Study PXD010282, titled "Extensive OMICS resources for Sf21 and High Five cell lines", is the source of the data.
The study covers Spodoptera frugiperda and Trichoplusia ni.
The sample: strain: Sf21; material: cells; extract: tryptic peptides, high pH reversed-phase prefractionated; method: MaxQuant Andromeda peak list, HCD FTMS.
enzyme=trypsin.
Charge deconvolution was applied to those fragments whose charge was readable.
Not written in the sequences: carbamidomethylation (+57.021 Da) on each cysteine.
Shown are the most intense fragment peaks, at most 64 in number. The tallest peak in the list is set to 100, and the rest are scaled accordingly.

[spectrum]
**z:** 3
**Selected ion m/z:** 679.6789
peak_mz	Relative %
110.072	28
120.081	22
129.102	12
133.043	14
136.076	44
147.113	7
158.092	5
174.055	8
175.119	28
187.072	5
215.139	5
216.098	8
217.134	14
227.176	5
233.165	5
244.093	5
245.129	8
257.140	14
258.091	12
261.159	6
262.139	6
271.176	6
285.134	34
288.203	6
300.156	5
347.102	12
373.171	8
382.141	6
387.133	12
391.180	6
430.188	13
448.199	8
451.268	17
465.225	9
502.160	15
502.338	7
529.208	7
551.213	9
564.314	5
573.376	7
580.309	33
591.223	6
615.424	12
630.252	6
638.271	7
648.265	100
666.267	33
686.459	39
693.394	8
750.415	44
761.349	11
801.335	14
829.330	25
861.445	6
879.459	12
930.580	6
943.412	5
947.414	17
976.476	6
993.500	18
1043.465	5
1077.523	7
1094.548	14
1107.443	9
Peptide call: KFILLAPFCGEIPCEDK (99%)
Modifications: only the fixed ones | Calculated monoisotopic mass: 2036.0111 Da | Bond coverage: 11 of 16 | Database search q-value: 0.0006
Labelled peaks: 120.08 [Imm-F], 129.10 [y1-H2O], 133.04 [Imm-C(cam)], 147.11 [y1], 262.14 [y2], 300.16 [int GEI], 347.10 [int CGE], 373.17 [y3-H2O], 387.13 [int PCE], 391.18 [y3], 502.16 [int PCED], 502.34 [b4], 551.21 [y4], 591.22 [int PFCGE], 615.42 [b5], 630.25 [y5-H2O], 648.27 [y5], 686.46 [b6], 761.35 [y6], 930.58 [b8], 947.41 [y8], 1107.44 [y9]